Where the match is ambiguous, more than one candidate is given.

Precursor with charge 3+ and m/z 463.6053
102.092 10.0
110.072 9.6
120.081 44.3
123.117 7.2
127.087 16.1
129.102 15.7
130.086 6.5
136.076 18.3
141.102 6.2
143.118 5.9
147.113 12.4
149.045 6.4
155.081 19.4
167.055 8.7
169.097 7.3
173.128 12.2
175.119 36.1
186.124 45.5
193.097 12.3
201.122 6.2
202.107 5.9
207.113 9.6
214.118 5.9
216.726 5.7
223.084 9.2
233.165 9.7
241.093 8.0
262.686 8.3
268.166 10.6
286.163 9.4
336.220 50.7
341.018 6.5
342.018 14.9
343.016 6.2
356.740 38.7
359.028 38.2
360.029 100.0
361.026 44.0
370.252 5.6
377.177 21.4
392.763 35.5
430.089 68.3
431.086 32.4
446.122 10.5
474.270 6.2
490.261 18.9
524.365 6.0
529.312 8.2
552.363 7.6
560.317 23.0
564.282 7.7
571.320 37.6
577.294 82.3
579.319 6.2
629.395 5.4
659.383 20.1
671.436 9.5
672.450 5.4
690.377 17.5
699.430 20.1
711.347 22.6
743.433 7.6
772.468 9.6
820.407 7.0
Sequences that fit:
- RPKGLFISISDR, probability 99%
Formula: C62H105N19O17; Calculated mass: 1387.7936 Da; Explained intensity: 22%; Protein's organism: Mus musculus; Residues the ladder does not order: R1-L5, S10-D11
Peaks accounted for: 175.12 is y1 | 377.18 is y3 | 490.26 is y4 | 577.29 is y5 | 690.38 is y6 | 552.36 is b5 | 699.43 is b6 | 524.37 is a5 | 671.44 is a6 | 120.08 is immonium F
Likely interfering peptide: GPLVNASLR, charge 2, m/z 463.77; its peaks: 155.08 is b2 | 268.17 is b3 | 560.32 is y5 | 659.38 is y6 | 772.47 is y7

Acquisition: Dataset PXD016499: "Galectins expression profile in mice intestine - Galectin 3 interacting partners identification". Derived from Mus musculus. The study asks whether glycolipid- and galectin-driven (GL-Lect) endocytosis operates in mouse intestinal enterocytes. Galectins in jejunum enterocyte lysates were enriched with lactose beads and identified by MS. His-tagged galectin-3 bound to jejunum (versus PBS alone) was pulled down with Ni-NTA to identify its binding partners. Conditions of this sample: strain: C57BL/6; material: jejunum enterocytes. Digestion: trypsin. The fragmentation method was HCD.